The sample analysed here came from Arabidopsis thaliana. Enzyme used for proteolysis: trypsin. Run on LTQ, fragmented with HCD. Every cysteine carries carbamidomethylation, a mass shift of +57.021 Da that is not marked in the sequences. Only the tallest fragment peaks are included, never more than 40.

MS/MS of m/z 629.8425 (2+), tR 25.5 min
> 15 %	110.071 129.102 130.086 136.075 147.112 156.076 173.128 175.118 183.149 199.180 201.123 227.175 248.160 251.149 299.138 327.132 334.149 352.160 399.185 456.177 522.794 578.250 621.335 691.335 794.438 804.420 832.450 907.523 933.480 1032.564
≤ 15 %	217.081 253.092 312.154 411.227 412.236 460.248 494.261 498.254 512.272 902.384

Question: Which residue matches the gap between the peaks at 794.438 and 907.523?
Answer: The separation is 113.085, consistent with leucine or isoleucine (L/I) at residue mass 113.084.

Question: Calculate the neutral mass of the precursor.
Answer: The expression (m/z − 1.00728) × 2 evaluates to 1257.670 Da.

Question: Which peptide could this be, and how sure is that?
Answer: VDHLGVYNLTK
Confidence in the match: 0.99
Close rivals: none in contention

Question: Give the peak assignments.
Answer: 147.112: y1; 248.160: y2; 794.438: y7; 907.523: y8; 522.794: y9^2+; 352.160: b3; 621.335: b6; 129.102: y1-H2O; 130.086: y1-NH3; 334.149: b3-H2O; 110.071: Imm-H; 136.075: Imm-Y